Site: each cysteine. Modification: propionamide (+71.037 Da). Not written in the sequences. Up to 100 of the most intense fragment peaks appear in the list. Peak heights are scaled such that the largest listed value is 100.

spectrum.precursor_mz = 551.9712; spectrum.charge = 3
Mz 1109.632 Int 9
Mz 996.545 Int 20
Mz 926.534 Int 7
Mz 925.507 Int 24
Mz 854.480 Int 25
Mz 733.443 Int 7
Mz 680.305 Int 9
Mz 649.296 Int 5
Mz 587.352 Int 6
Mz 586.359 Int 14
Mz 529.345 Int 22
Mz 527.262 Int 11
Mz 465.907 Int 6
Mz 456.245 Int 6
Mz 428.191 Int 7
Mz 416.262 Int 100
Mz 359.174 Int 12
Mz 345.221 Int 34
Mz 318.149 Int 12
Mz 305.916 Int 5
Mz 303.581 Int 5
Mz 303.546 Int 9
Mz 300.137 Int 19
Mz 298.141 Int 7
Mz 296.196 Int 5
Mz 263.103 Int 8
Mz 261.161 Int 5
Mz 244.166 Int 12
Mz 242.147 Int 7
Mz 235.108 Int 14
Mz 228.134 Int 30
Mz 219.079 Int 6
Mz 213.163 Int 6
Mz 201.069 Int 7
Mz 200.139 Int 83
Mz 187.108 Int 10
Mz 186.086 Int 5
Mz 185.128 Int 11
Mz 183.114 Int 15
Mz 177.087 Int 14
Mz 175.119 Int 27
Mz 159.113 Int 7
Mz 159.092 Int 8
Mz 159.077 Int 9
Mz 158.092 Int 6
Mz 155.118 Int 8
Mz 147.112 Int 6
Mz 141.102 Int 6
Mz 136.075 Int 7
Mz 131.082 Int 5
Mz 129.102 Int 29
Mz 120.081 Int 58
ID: NIMSVLAADN(-17.03)LLAGLR (moderate, 70%)
Ions assigned: 158.092 is y1-NH3, 159.113 is int. SV-CO, 175.119 is y1, 185.128 is int. LA, 187.108 is int. SV, 200.139 is a2, 201.069 is int. MS-H2O, 219.079 is int. MS, 228.134 is b2, 242.147 is int. LAG, 300.137 is int. MSV-H2O, 318.149 is int. MSV, 345.221 is y3, 359.174 is b3, 416.262 is y4, 428.191 is b4-H2O, 527.262 is b5-H2O, 529.345 is y5, 854.480 is y8, 925.507 is y9, 996.545 is y10, 1109.632 is y11

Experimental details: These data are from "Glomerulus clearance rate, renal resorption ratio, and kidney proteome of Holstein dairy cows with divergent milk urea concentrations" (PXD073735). Organism of origin: Bos taurus. Protease used: trypsin. Instrument for these spectra: Q Exactive HF.